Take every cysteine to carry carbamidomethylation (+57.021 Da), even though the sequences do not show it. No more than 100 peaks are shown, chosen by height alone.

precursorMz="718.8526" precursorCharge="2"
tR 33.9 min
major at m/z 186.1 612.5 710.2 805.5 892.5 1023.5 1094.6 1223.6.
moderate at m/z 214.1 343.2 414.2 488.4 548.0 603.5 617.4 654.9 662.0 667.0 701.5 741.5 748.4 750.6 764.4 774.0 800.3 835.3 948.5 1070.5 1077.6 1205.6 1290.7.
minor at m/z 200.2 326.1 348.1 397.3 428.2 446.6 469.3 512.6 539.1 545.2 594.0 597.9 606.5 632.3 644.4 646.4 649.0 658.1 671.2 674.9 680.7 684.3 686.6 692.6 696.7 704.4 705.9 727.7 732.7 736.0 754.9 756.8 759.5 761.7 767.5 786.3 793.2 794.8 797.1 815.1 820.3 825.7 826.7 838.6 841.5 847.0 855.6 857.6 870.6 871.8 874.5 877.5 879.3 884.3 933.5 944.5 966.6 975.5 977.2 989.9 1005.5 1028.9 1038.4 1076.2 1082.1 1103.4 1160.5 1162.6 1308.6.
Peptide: NVEAMSGMEGRKK
Posterior probability: 99%
Other candidates: none found
Modified residues: none
Matched intensity: 64%
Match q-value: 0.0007
Protein's organism: Pogona vitticeps
Observed mass: 1435.691 Da
Order not shown by the fragments: G10-R11
Interpreted peaks:
- a_2, 186.1
- b_2, 214.1
- b_3-NH3, 326.1
- b_3, 343.2
- b_4-NH3, 397.3
- b_4, 414.2
- y_4, 488.4
- b_5, 545.2
- y_10^2, 548.0
- y_11-H2O^2, 603.5
- y_11^2, 612.5
- y_5, 617.4
- b_6, 632.3
- y_12^2, 662.0
- prec-H2O^2, 710.2
- y_6, 748.4
- y_7, 805.5
- b_8, 820.3
- y_8-H2O, 874.5
- y_8, 892.5
- y_9-H2O, 1005.5
- y_9, 1023.5
- y_10-NH3, 1077.6
- y_10, 1094.6
- b_11, 1162.6
- y_11-H2O, 1205.6
- y_11, 1223.6
- b_12, 1290.7

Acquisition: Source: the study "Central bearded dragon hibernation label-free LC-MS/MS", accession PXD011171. The sample was prepared from Pogona vitticeps. Protease: trypsin. Measured on Orbitrap Fusion Lumos. Fragment masses are of low resolution, good to about 0.5 m/z.